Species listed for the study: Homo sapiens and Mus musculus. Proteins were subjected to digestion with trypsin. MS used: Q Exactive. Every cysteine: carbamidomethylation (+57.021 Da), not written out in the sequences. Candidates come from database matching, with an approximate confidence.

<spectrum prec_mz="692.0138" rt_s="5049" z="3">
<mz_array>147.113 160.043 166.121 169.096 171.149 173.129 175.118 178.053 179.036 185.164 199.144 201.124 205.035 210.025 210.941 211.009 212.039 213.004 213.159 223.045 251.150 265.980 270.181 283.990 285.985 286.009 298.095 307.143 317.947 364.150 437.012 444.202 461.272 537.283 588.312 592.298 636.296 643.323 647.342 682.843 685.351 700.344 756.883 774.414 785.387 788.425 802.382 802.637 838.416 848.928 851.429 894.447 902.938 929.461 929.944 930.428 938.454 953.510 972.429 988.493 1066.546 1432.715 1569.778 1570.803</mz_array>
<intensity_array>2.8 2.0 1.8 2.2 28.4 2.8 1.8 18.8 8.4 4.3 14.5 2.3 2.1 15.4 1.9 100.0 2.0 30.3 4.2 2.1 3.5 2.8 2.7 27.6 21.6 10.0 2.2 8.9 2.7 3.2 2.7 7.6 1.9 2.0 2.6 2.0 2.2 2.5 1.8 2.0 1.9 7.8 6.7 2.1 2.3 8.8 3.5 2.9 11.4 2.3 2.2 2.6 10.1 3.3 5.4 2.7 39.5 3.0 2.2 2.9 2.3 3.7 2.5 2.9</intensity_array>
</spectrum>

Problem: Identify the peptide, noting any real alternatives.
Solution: VVAEYLNGAVREESIHCK
Confidence in the match: good

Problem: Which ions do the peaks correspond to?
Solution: y1 147.113, a2 171.149, b2 199.144, b3 270.181, y2 307.143, internal AEY 364.150, y3 444.202, y11^2 643.323, y12^2 700.344, y13^2 756.883, y14^2 838.416, y15^2 902.938, y16-NH3^2 929.944, y16^2 938.454

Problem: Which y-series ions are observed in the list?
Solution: y1, y2, y3, y11, y12, y13, y14, y15 and y16.

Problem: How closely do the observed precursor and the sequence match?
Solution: The calculated m/z is 692.0177, so the error is -5.7 ppm.

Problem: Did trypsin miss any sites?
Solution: Cleavage did not occur after R11; the total is 1.